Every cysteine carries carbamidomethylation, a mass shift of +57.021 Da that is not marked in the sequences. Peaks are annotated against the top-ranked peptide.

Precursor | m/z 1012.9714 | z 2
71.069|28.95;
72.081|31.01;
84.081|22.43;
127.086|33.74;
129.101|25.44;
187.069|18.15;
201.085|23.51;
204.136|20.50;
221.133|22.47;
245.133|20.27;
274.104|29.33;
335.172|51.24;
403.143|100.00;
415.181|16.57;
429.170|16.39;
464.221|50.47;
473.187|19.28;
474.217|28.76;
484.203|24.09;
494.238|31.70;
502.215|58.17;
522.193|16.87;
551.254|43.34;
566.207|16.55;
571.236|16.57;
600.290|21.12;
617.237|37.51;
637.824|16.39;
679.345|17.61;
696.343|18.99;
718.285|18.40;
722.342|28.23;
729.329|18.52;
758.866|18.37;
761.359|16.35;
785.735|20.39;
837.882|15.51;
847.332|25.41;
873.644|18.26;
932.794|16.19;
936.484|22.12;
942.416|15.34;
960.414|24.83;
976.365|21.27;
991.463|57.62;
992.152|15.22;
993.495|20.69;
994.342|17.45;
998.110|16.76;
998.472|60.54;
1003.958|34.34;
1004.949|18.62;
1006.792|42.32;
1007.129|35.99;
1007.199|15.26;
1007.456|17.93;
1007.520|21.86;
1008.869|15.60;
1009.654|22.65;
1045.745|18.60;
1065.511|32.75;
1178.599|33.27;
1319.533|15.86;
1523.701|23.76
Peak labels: 204.14 y2+, 335.17 y3+, 464.22 y4+, 551.25 y5+, 722.34 y6+, 936.48 y8+, 1065.51 y9+, 1178.60 y10+, 1523.70 y13+, 274.10 b3+, 403.14 b4+, 502.22 b5+, 617.24 b6+, 718.29 b7+, 847.33 b8+, 960.41 b9+, 129.10 y1-H2O+, 696.34 y12-NH3++, 484.20 b5-H2O+, 942.42 b9-H2O+, 729.33 b13-NH3++, 474.22 a5+, 1003.96 p-H2O++, 187.07 int(DA), 201.09 int(AE), 415.18 int(DAEV), 72.08 Imm-V, 84.08 Imm-K-NH3
Proposed peptide: SDAEVDTELETLK[Carbamyl]SEMGK
Probability correct: 0.90
Alternatives: nothing close
Modifications: carbamylation on K13
Theoretical neutral mass: 2023.9256 Da
Intensity explained: 52%
From protein: Phage-shock protein (pspA, I3R7X6)
Neutral mass: 2023.928 Da

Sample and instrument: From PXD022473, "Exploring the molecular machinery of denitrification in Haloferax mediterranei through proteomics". Sample source (organism): Haloferax mediterranei ATCC 33500. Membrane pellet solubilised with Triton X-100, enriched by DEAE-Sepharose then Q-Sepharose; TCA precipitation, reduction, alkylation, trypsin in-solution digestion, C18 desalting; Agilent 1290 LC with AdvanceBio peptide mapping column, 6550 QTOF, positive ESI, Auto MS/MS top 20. Sample conditions: strain: R-4 (ATCC 33500); material: membrane fraction (detergent micelles); genotype: wild type; treatment: anaerobic with 50 mM nitrate (denitrifying); time: 6 days anaerobic incubation; medium: 20% salt water with 0.5% yeast extract; extract: Triton X-100 solubilised membrane proteins; method: reversed-phase peptide LC, positive ESI QTOF, Auto MS/MS. Proteins were digested with trypsin. Peptides were fragmented with CID.